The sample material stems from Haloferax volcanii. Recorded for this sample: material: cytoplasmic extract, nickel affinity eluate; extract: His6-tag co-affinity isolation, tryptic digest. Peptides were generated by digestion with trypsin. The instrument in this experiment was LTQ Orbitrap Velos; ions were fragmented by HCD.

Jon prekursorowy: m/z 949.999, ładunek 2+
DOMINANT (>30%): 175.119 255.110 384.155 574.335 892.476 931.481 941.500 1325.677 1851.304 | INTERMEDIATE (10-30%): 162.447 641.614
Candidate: DREIVQNILEDLTGQR
Confidence in the match: likely
Also possible: DRELVQNILEDLTGQR (unlikely)
Precursor neutral mass: 1897.983 Da
Annotation (first sequence): {"y1": 175.119, "y5": 574.335, "y8": 931.481, "y15++": 892.476, "b11": 1325.677, "b2-NH3": 255.110, "b3-NH3": 384.155, "parent-NH3++": 941.500}